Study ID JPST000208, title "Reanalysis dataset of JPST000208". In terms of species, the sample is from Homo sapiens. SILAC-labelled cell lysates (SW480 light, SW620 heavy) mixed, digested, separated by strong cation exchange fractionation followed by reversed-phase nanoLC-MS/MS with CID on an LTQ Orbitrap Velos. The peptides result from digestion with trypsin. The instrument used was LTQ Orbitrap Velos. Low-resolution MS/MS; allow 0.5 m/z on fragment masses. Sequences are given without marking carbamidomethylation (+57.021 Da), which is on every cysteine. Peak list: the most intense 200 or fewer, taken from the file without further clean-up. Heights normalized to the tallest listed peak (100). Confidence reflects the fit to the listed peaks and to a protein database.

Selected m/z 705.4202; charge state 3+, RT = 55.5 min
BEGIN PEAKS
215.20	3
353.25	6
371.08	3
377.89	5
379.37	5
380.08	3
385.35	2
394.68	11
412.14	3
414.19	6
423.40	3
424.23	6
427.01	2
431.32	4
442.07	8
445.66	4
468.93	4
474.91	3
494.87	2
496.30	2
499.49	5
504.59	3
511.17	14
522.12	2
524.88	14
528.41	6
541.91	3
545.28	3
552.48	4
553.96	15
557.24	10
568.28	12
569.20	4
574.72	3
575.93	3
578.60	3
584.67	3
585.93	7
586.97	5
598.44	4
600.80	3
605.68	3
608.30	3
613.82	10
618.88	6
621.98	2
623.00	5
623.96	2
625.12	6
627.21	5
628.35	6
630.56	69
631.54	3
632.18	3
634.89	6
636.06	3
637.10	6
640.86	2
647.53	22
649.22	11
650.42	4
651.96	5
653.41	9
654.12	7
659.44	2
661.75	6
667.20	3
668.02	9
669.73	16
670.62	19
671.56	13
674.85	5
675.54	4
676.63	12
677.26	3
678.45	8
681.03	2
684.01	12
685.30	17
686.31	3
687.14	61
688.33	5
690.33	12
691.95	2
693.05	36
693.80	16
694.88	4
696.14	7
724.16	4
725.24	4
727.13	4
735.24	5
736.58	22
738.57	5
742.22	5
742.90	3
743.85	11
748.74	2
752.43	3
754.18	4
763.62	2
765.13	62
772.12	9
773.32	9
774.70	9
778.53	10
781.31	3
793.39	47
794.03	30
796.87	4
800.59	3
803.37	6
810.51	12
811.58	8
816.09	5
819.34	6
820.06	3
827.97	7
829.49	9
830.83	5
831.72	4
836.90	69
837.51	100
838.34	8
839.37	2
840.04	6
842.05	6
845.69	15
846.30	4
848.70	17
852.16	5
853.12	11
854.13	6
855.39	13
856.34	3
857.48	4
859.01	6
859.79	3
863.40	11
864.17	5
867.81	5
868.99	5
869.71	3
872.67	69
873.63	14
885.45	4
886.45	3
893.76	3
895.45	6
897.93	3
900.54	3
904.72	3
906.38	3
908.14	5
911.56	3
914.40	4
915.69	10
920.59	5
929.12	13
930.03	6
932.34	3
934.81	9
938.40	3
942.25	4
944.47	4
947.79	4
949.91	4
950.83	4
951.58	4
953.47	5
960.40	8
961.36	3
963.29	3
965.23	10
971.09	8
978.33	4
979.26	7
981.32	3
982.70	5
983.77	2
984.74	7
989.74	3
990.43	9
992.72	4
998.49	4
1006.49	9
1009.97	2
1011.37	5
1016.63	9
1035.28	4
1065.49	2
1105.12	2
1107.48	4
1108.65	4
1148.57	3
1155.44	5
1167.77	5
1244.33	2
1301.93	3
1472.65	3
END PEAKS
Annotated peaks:
630.56,y11++
687.14,y12++ +L
736.58,y13++ +V
765.13,y14++ +G
793.39,y15++ +G
836.90,y16++ +S
872.67,y17++ +A
929.12,y18++ +I
653.41,y19+++ +T
855.39,b10
772.12,b16++
511.17,b6-H2O
568.28,b7-H2O
524.88,y9++ or b12-H2O++
569.20,b7-H2O 13C
856.34,b10 13C
Possible peptides: {"GVTIASGGVLPNIHPELLAKK": "99%"}
Mods: none | Formula: C96H164N26O27 | Calculated mass: 2113.2259 Da | Explained intensity: 29% | Bonds covered: 10 of 20 | Species: Homo sapiens | Order taken from the database: G1-V2, P11-E16, L17-K21